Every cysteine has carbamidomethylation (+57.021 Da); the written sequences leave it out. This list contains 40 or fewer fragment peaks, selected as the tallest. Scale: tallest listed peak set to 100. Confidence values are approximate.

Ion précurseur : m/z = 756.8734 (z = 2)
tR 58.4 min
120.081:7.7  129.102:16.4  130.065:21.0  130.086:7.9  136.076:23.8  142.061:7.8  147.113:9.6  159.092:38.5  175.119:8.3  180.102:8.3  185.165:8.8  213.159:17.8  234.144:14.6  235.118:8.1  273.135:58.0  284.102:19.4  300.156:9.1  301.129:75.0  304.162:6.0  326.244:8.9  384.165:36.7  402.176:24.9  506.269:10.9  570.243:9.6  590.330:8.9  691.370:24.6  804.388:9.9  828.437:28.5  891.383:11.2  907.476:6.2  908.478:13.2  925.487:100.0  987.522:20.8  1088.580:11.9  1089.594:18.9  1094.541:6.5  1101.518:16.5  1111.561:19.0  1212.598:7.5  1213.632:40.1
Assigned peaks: 147.113 is y1 +K; 234.144 is y2 +S; 590.330 is y5 +GLW; 691.370 is y6 +T; 828.437 is y7 +H; 925.487 is y8 +P; 1111.561 is y9 +W; 1212.598 is y10 +T; 301.129 is b2 +NW; 402.176 is b3 +T; 129.102 is y1-H2O; 130.086 is y1-NH3; 907.476 is y8-H2O; 1094.541 is y9-NH3; 284.102 is b2-NH3; 384.165 is b3-H2O; 570.243 is b4-H2O; 273.135 is a2; 235.118 is int(PH); 506.269 is int(PHTGL); 159.092 is imm. W
Proposed peptide: NWTWPHTGLWSK, probability 0.99
Elemental formula: C73H97N19O17 | Bond coverage: 8 of 11 | Species: Sordaria macrospora

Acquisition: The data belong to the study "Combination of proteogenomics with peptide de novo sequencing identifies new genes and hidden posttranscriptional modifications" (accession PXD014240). The sample derives from Sordaria macrospora. Sample conditions: strain: R19027 (wild type); genotype: wild type; genome: PRJNA391581; material: mycelium; time: 7 days; medium: BMM liquid medium; method: trypsin digestion, pH 8. Proteins were subjected to digestion with trypsin.